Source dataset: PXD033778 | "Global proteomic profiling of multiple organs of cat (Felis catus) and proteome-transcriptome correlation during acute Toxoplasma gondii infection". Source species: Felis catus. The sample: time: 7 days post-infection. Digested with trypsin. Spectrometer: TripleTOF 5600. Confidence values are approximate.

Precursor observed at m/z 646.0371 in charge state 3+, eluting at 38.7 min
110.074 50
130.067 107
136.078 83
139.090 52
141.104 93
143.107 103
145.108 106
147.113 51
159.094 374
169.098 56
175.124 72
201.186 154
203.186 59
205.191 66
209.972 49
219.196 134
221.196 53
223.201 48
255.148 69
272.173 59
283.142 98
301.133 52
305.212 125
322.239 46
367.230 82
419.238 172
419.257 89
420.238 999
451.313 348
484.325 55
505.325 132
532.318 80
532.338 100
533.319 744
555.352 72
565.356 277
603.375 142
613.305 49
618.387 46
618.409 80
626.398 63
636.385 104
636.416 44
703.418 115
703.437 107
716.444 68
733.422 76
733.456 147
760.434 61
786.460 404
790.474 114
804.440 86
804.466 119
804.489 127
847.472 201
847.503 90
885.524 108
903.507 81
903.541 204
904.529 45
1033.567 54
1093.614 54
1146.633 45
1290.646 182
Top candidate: (itraq8)-DLLGTVWGGPANK(itraq8)
Confidence: 99%
Next best: none in contention
Mods: an iTRAQ 8-plex tag on the N-terminus and an iTRAQ 8-plex tag on K13
Molecular formula: C74[13C]14H142N22[15N]2O24
Calculated mass: 1935.1039 Da
Intensity explained: 56%
Bond coverage: 10 of 12
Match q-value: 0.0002
Precursor neutral mass: 1935.089 Da
Annotation:
| m/z | ion |
|---|---|
| 159.094 | imm(W) |
| 169.098 | int. PA |
| 305.212 | whole tag |
| 367.230 | y4++ |
| 420.238 | b1 |
| 451.313 | y1 |
| 505.325 | a2 |
| 533.319 | b2 |
| 565.356 | y2 |
| 618.387 | y3-H2O |
| 618.409 | a3 |
| 703.437 | b4 |
| 733.456 | y4 |
| 786.460 | b5-H2O |
| 790.474 | y5 |
| 804.466 | b5 |
| 847.503 | y6 |
| 885.524 | b6-H2O |
| 903.541 | b6 |
| 1033.567 | y7 |
| 1146.633 | b8 |